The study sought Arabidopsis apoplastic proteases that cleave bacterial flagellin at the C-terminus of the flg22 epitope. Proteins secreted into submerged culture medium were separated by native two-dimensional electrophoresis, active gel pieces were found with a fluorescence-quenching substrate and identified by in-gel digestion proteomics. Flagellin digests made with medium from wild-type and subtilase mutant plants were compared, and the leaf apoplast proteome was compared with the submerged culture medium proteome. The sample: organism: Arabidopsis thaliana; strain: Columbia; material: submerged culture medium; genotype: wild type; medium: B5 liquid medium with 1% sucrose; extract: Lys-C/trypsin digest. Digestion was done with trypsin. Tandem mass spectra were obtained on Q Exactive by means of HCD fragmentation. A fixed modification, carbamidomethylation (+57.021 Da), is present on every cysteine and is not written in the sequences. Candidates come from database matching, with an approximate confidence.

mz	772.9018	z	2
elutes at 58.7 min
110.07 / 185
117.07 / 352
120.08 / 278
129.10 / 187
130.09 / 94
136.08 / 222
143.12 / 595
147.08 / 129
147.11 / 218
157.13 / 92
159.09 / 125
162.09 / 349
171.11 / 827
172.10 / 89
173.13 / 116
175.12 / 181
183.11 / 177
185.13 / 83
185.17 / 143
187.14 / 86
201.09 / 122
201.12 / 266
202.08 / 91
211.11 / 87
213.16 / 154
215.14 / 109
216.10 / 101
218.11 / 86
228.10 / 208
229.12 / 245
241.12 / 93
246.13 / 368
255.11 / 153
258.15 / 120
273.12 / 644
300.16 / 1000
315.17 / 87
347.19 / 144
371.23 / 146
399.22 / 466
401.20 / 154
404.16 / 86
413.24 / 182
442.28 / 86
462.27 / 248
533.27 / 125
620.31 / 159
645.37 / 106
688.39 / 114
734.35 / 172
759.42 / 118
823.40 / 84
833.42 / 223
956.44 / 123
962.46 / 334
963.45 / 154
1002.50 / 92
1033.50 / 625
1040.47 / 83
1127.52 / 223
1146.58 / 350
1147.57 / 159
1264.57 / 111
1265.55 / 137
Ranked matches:
  AVEVIAEVNSWAEK (99%)
Modifications: none
Formula: C69H109N17O23
Calculated mass: 1543.7882 Da
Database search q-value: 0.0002
Observed mass: 1543.789 Da
Labelled peaks:
147.11 y1 +K
347.19 y3 +AE
533.27 y4 +W
620.31 y5 +S
734.35 y6 +N
833.42 y7 +V
962.46 y8 +E
1033.50 y9 +A
1146.58 y10 +I
171.11 b2 +AV
300.16 b3 +E
399.22 b4 +V
129.10 y1-18
130.09 y1-17
258.15 y2-18
143.12 a2
371.23 a4
157.13 IA-28 internal
185.13 IA internal
185.17 VI-28 internal
201.09 AE internal
201.12 VE-28 internal
202.08 NS internal
211.11 VE-18 internal
213.16 VI internal
229.12 VE internal
413.24 EVIA internal
159.09 immonium W